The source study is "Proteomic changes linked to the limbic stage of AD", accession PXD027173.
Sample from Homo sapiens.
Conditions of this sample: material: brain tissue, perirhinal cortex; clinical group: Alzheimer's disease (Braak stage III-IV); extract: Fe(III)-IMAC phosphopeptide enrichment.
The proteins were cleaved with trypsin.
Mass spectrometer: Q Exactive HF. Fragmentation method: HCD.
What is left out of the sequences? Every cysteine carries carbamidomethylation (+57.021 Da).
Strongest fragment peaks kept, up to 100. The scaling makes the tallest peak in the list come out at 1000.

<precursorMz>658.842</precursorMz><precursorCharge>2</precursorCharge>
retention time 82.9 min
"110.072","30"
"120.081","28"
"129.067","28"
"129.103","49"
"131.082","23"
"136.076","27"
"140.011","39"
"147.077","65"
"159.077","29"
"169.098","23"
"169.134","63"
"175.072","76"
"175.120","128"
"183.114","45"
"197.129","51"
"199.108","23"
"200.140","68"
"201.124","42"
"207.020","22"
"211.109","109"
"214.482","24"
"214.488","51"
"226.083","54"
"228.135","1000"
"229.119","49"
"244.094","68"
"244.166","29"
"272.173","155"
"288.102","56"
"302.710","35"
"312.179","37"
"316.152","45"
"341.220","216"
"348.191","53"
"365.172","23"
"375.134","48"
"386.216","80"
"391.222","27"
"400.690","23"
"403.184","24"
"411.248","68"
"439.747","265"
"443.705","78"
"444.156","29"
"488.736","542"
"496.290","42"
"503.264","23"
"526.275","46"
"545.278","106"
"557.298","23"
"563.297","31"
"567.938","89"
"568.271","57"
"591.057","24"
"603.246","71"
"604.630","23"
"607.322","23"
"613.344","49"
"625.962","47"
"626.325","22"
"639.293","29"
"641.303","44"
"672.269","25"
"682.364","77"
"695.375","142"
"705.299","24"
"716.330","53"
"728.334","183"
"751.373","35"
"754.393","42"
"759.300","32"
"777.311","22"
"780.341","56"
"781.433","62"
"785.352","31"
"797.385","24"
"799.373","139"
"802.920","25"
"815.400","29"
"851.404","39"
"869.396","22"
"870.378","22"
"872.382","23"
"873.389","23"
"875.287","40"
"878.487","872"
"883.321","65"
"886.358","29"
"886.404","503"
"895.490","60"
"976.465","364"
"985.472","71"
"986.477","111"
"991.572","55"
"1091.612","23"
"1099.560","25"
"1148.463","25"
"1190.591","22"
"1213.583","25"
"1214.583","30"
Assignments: 175.120 -> y1 +R, 272.173 -> y2 +P, 386.216 -> y3 +N, 613.344 -> y5 +QV, 780.341 -> y6 +S[+79.9663], 976.465 -> y8 +PV, 488.736 -> y8++, 545.278 -> y9++ +I, 228.135 -> b2 +LN, 341.220 -> b3 +I, 682.364 -> y6-H3PO4, 781.433 -> y7-H3PO4, 391.222 -> y7-H3PO4++, 878.487 -> y8-H3PO4, 439.747 -> y8-H3PO4++, 991.572 -> y9-H3PO4, 496.290 -> y9-H3PO4++, 211.109 -> b2-NH3, 200.140 -> a2, 169.134 -> internal PV-CO, 197.129 -> internal PV, 705.299 -> internal PVS[+79.9663]QVN
Proposed peptides:
#1 LNIPVS[+79.9663]QVNPR (confident, 99%)
Modified residues: phosphorylation on S6 | Chemical formula: C54H94N17O19P | Theoretical neutral mass: 1315.6650 Da | Backbone bonds with an ion: 7 of 10 | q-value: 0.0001 | Precursor neutral mass: 1315.669 Da | Order not shown by the fragments: L1-N2, P4-V5, Q7-V8